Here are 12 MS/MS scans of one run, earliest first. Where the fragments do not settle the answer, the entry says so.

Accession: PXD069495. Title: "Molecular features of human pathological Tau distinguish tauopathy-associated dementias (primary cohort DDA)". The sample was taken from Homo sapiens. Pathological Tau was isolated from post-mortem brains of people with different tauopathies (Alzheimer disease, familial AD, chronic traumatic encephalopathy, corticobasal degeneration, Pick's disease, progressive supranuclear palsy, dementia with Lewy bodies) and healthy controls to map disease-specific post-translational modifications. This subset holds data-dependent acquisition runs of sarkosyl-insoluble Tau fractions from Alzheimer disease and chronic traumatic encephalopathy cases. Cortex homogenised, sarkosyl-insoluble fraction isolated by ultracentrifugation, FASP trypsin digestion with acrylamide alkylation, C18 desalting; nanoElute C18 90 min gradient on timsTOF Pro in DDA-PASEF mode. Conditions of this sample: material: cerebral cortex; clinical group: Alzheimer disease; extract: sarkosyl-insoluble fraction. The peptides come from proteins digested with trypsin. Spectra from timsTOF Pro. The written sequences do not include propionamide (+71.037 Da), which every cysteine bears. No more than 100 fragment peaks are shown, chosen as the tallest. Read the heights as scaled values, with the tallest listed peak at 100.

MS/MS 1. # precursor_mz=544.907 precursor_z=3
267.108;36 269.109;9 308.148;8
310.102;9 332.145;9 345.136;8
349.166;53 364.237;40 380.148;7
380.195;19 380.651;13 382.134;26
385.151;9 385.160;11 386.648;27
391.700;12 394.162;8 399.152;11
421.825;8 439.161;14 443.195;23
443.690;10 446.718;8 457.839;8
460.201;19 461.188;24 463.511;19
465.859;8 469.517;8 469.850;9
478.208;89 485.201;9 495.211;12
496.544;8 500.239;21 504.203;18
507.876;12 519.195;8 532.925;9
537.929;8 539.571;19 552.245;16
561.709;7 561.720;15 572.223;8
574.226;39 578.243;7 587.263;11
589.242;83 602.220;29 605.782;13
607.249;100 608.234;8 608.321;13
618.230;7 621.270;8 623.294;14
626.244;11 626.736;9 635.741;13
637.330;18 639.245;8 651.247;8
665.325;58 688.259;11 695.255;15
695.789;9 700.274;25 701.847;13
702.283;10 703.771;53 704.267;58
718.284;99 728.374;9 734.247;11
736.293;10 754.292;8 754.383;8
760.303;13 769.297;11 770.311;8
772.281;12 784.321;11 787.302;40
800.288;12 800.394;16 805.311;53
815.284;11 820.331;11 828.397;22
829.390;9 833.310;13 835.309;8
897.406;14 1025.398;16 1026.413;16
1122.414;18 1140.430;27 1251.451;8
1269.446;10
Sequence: IIHEDGYSE(-h2o)EECR - 0.60; or IIHEDGYS(-h2o)EEECR - 0.20; or IIHEDGYSEE(-h2o)ECR - 0.05
The peaks do not settle the modification site.
Annotated peaks (best match):
607.249 → y4
718.284 → y5
478.208 → y3
589.242 → y4-H2O
704.267 → y11^2+ iso1
665.325 → b6
349.166 → y2
703.771 → y11^2+
805.311 → y6
364.237 → b3
787.302 → y6-H2O
267.108 → internal HE
1140.430 → y9
382.134 → internal HED
700.274 → y5-H2O
461.188 → y3-NH3
828.397 → b7
460.201 → y3-H2O
380.195 → internal IHE
504.203 → y8-H2O^2+
637.330 → a6
1122.414 → y9-H2O
1025.398 → y8
800.394 → a7
695.255 → y11-NH3^2+
439.161 → internal HEDG
897.406 → b8-H2O
760.303 → y12^2+
626.244 → y10-H2O^2+
1269.446 → y10
469.850 → y11^3+ iso1
626.736 → y10-NH3^2+
332.145 → y2-NH3
1251.451 → y10-H2O
394.162 → y6-H2O^2+
469.517 → y11^3+
578.243 → b10^2+
561.709 → y9-H2O^2+

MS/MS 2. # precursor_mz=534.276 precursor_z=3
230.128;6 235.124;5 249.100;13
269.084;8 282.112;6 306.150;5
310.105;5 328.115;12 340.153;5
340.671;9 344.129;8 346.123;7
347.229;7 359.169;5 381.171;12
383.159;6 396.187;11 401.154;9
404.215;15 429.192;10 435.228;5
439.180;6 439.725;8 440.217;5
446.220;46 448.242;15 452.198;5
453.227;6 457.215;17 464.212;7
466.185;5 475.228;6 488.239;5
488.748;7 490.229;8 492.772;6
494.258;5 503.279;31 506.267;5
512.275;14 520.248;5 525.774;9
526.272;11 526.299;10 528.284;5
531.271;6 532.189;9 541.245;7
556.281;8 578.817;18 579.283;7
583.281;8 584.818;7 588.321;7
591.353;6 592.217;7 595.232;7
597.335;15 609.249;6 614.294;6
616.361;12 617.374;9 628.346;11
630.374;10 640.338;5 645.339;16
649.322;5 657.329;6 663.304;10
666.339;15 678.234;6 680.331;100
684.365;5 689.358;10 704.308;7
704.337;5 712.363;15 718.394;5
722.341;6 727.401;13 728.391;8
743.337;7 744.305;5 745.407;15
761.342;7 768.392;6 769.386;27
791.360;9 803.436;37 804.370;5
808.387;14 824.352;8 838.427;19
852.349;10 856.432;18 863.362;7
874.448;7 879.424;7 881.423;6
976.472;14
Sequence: SEEVATKE(-h2o)ELVADAK - 0.70; or SEEVAT(-h2o)KEELVADAK - 0.10; or SEEVATKEE(-h2o)LVADAK - 0.10
The peaks do not settle the modification site.
Annotated peaks (best match):
503.279 → y5
838.427 → y8-H2O
856.432 → y8
578.817 → y11^2+
745.407 → y7
404.215 → y4
727.401 → y7-H2O
328.115 → b3-H2O
616.361 → y6
628.346 → y12^2+
728.391 → y7-NH3
346.123 → b3
492.772 → y9^2+
684.365 → y13-NH3^2+

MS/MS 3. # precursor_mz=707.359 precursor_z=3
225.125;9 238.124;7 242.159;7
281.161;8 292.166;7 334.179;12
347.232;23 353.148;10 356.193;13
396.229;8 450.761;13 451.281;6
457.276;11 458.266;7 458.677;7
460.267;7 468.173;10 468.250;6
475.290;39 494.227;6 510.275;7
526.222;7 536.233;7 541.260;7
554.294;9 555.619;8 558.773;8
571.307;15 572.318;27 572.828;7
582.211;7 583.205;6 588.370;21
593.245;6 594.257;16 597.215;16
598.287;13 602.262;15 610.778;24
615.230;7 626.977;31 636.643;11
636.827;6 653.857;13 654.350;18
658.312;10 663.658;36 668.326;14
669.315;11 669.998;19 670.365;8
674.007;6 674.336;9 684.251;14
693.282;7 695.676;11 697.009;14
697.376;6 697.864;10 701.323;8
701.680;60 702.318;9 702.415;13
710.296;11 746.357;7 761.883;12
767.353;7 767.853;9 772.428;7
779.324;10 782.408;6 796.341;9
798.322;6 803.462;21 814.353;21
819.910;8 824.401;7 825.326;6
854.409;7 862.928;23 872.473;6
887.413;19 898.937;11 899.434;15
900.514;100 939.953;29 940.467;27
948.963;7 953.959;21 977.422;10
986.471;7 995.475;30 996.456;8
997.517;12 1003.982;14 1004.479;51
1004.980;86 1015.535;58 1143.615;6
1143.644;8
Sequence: not identified

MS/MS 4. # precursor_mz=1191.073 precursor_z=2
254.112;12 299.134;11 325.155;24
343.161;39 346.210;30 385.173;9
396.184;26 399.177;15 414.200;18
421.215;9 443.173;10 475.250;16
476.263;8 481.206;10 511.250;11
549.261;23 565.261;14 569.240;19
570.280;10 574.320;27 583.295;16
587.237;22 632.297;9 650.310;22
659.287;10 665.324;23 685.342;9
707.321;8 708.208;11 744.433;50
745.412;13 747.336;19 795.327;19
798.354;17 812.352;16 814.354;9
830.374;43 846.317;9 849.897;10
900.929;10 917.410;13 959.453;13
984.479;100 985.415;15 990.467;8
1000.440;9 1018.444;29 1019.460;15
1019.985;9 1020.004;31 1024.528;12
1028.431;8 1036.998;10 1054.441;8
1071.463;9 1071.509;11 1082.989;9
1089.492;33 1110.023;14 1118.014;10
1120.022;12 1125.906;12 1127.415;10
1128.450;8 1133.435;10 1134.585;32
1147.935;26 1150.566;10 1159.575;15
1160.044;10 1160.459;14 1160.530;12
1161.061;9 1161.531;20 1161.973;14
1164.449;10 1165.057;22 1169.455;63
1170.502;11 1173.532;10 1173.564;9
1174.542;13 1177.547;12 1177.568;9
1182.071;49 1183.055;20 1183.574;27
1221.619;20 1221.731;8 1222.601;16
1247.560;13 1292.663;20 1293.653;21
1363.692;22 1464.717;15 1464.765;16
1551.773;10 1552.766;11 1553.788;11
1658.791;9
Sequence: QTTAPAT(fo)MSTAASGTTMGLVEQAK - 0.50; or (fo)-QTTAPATMSTAASGTTMGLVEQAK - 0.35; or other - 0.15
The peaks do not settle the modification site.
Annotated peaks (best match):
744.433 → y7
1182.071 → parent-H2O^2+
830.374 → b8
1089.492 → b11
1134.585 → y11
346.210 → y3
1018.444 → b10
574.320 → y5
1363.692 → y14
1292.663 → y13
1221.619 → y12
812.352 → b8-H2O
475.250 → y4
917.410 → b9
1247.560 → b13
1160.530 → b12
1552.766 → y16 iso1
570.280 → b6
1551.773 → y16
385.173 → b4-NH3
1000.440 → b10-H2O
1071.463 → b11-H2O
990.467 → y20^2+

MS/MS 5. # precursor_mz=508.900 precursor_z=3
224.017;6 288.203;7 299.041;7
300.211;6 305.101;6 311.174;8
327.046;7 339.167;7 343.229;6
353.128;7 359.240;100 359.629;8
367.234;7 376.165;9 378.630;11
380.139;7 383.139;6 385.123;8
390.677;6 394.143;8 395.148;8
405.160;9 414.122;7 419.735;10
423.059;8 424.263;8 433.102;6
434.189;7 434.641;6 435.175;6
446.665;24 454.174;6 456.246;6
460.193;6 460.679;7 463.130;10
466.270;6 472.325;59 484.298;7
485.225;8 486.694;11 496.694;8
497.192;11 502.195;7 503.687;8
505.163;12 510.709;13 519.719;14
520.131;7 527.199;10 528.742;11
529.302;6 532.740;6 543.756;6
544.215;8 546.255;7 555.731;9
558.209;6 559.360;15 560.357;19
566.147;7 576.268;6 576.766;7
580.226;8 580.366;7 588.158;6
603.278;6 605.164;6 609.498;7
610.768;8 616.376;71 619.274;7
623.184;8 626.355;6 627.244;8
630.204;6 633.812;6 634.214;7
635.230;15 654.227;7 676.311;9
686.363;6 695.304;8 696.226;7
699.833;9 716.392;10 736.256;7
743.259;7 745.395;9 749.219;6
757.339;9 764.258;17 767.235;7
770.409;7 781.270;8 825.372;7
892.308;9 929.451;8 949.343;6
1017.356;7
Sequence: ENLLEEQGSIALR, carrying an iron(III) ion in place of three protons (+52.911 Da) at an undetermined site - 0.90
Annotated peaks:
359.240 → y3
616.376 → y6
472.325 → y4
559.360 → y5
288.203 → y2
339.167 → b3-H2O

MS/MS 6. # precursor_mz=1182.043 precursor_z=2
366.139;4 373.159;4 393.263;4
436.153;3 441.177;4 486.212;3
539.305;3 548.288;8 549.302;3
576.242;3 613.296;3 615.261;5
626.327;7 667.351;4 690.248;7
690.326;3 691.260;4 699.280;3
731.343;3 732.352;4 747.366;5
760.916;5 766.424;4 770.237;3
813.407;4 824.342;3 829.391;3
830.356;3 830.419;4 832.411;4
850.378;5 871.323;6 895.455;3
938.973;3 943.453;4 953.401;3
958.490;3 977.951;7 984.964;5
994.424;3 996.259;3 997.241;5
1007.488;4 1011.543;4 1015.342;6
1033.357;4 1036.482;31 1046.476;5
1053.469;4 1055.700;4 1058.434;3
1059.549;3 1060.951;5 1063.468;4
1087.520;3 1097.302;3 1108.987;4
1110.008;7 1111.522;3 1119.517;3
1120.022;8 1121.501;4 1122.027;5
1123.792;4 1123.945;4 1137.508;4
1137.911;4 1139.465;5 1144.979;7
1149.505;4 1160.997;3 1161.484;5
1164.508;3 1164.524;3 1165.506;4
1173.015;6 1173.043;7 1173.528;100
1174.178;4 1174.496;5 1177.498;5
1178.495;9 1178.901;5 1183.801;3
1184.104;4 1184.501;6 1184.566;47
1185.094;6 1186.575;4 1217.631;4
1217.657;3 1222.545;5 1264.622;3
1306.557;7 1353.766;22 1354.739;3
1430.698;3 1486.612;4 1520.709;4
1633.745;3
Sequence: not identified

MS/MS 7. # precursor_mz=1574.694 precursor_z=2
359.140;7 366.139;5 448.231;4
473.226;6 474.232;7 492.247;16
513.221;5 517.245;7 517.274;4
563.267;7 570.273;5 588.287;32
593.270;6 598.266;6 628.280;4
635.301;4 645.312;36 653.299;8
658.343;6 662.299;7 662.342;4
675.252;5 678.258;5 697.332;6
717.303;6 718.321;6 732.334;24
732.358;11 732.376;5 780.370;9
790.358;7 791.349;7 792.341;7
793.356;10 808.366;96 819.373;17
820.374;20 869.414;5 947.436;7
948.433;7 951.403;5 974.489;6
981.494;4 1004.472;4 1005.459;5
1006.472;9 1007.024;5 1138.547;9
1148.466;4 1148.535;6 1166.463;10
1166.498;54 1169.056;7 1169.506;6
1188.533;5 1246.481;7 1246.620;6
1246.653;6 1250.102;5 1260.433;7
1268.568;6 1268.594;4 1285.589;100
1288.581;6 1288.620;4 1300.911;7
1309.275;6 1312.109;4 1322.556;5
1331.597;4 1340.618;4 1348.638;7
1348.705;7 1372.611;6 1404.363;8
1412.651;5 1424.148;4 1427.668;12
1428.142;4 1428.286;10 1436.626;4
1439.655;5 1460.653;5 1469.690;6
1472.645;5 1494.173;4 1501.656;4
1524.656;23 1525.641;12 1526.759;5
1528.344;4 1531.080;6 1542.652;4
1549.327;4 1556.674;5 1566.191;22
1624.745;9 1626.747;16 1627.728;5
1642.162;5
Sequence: LYQSAGGMP(ox)GGMPGGFPGGGAPPSGGASSGPTIEE - 0.75; or LYQSAGGMPGGM(ox)PGGFPGGGAPPSGGASSGPTIEE - 0.15
The peaks do not settle the modification site.
Annotated peaks (best match):
1285.589 → y14
808.366 → b8
1166.498 → b12
645.312 → y6
588.287 → y5
732.334 → y7
1524.656 → b16
1566.191 → parent-NH3^2+
819.373 → y8
492.247 → b4
1624.745 → y19
780.370 → a8
791.349 → b8-NH3
790.358 → b8-H2O
359.140 → internal GGMP(ox)
948.433 → y10 iso1
947.436 → y10
474.232 → b4-H2O
473.226 → y4-H2O
1188.533 → y13
570.273 → y5-H2O
1148.466 → b12-H2O
1004.472 → y11

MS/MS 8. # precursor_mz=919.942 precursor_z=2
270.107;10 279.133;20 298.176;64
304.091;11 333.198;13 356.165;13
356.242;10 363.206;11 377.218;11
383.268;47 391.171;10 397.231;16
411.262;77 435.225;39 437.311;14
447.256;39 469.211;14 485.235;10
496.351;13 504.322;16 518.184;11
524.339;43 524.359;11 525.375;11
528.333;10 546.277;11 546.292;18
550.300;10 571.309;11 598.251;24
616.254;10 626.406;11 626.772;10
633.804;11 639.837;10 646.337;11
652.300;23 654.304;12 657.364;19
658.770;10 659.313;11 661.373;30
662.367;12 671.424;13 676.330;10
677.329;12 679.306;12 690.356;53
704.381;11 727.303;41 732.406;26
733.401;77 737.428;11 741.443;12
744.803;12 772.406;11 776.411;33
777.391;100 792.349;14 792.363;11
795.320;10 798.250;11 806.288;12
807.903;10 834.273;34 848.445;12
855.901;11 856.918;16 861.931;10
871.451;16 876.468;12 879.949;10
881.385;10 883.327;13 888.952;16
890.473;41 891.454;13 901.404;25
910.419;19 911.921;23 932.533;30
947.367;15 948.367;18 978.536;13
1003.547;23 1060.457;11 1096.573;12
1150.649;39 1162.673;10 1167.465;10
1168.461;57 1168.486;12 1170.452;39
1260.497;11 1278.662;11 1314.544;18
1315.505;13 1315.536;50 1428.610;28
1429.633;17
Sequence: SPLIIFSDCDMNN(deam)AVK - 0.45; or SPLIIFSDCDMN(deam)NAVK - 0.35; or other - 0.20
The peaks do not settle the modification site.
Annotated peaks (best match):
411.262 → b4
298.176 → b3
1168.461 → y10
1315.536 → y11
383.268 → a4
524.339 → b5
1428.610 → y12
546.292 → y5
792.349 → y7
671.424 → b6
496.351 → a5
677.329 → y6

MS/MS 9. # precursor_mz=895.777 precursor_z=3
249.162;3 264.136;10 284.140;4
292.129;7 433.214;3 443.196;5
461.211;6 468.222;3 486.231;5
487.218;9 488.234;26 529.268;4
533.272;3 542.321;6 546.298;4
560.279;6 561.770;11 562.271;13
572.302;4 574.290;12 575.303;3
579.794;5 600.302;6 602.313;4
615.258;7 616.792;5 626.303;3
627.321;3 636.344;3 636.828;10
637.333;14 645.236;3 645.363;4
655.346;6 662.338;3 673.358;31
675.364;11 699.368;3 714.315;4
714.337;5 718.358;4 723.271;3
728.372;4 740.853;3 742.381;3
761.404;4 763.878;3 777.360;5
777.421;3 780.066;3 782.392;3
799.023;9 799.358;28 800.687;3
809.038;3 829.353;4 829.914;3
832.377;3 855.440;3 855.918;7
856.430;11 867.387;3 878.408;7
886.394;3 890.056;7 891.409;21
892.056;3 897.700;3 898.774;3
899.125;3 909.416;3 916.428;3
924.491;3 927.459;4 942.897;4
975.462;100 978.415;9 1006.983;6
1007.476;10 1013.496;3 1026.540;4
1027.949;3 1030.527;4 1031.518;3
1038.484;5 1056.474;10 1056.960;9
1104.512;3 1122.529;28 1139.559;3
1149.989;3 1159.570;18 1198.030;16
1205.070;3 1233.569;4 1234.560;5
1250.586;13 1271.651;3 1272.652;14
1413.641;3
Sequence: LMSELVSN(deam)GVQIYQFPTDDDTIAK - 0.80; or LMSELVSNGVQ(deam)IYQFPTDDDTIAK - 0.15
The peaks do not settle the modification site.
Annotated peaks (best match):
975.462 → y9
673.358 → b6
1122.529 → y10
488.234 → y9^2+
1159.570 → b11
1272.652 → b12
1250.586 → y11
562.271 → y10^2+ iso1
574.290 → b5
561.770 → y10^2+
264.136 → internal YQ-CO
1007.476 → y18^2+ iso1
292.129 → internal YQ
878.408 → y8
1006.983 → y18^2+
461.211 → b4
655.346 → b6-H2O
777.360 → y7
443.196 → b4-H2O
616.792 → y11-H2O^2+
1233.569 → y11-NH3
645.363 → a6
546.298 → a5
645.236 → internal PTDDDT
1031.518 → b10
763.878 → y13^2+
1104.512 → y10-H2O
662.338 → y6
1013.496 → b10-H2O
533.272 → internal QIYQ
433.214 → a4
742.381 → b7-H2O
1413.641 → y12

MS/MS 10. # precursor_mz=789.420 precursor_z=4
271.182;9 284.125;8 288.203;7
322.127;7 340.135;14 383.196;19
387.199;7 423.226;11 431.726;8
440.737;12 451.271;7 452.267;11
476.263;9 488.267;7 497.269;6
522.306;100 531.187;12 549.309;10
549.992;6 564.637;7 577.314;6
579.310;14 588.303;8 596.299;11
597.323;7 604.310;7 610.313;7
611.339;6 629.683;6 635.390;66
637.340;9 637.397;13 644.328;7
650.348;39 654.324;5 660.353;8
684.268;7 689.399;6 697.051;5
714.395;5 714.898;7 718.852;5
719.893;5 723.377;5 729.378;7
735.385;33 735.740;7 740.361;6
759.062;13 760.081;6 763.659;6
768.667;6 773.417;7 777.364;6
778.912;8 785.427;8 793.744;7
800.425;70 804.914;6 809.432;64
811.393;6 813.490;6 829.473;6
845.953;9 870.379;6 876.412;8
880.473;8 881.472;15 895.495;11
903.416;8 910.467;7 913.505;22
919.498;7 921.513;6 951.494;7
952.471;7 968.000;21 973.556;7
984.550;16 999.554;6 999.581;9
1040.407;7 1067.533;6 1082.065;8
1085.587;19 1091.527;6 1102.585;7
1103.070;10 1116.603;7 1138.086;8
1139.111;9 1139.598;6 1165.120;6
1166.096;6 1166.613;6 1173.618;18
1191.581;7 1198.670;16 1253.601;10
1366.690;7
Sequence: N(deam)SKPIHTTILNPHVHVIGEDAACIAYIR - 0.70; or NSKPIHTTILN(deam)PHVHVIGEDAACIAYIR - 0.15; or other - 0.15
The peaks do not settle the modification site.
Annotated peaks (best match):
522.306 → y4
635.390 → y5
809.432 → y6
650.348 → b12-H2O^2+
735.385 → b20^3+
968.000 → y17^2+
1173.618 → b22^2+
759.062 → b21^3+
440.737 → b8^2+
895.495 → b16^2+
845.953 → b15^2+
476.263 → y8^2+
1138.086 → b21^2+
880.473 → y7
660.353 → b6-H2O
431.726 → b8-H2O^2+
597.323 → b16^3+
910.467 → y16-H2O^2+
488.267 → b9-H2O^2+
1102.585 → b20^2+
451.271 → y3
951.494 → y8
288.203 → y2
497.269 → b9^2+
1165.120 → b22-NH3^2+
697.051 → b19^3+

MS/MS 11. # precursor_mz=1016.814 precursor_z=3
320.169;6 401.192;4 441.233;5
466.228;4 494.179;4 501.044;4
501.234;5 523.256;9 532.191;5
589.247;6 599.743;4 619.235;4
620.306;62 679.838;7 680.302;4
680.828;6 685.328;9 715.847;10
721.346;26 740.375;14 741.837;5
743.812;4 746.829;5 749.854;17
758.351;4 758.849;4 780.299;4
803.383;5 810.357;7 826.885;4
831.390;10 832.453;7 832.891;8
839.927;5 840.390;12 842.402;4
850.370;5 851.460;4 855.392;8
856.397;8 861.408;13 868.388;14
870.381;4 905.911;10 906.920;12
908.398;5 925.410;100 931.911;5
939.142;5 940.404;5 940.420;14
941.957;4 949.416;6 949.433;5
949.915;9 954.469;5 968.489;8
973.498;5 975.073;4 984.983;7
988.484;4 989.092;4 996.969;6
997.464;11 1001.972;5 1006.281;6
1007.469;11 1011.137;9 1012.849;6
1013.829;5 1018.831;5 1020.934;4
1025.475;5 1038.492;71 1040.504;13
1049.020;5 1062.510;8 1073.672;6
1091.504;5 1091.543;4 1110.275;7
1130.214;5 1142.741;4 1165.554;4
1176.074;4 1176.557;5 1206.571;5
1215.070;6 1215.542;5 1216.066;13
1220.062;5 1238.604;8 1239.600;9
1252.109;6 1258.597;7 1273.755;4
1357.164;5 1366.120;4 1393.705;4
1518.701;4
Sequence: GVFHGIEN(deam)FINEASYMSILGM(ox)TPGFGDK - 0.80; or GVFHGIENFIN(deam)EASYMSILGM(ox)TPGFGDK - 0.15
The peaks do not settle the modification site.
Annotated peaks (best match):
925.410 → y9
1038.492 → y10
620.306 → y6
721.346 → y7
749.854 → b14-H2O^2+
740.375 → b7
940.420 → b17-H2O^2+
868.388 → y8
861.408 → y9-CH4SO
840.390 → b15^2+
997.464 → b18-NH3^2+
905.911 → b16^2+
831.390 → b15-H2O^2+
1239.600 → y12 iso1
523.256 → y5
685.328 → y13^2+
1011.137 → parent-NH3^3+
1062.510 → b19^2+
1238.604 → y12
856.397 → b8 iso1
855.392 → b8
1215.070 → b22^2+
996.969 → b18-H2O^2+
441.233 → b4
1206.571 → b22-NH3^2+
949.433 → b17^2+
850.370 → y8-H2O
908.398 → y9-NH3
758.849 → b14^2+
466.228 → y4
758.351 → y14-NH3^2+

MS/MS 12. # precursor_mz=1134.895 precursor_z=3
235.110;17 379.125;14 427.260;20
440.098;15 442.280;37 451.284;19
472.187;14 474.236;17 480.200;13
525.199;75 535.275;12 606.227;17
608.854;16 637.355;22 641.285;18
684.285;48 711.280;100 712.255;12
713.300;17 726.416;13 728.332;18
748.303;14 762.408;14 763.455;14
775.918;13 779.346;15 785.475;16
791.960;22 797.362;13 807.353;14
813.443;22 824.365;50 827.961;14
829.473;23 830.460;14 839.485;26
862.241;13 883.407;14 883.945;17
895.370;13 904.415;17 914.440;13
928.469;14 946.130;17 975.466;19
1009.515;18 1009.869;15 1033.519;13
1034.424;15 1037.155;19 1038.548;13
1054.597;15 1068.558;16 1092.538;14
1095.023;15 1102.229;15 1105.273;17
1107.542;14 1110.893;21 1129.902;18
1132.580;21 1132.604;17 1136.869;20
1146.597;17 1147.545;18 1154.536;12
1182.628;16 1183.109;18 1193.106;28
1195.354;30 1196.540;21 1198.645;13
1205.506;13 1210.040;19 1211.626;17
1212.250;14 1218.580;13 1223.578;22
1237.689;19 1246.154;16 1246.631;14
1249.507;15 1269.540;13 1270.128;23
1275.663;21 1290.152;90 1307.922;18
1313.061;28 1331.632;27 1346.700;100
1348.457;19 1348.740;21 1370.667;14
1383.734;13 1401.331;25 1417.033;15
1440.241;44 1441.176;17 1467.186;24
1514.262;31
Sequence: no confident match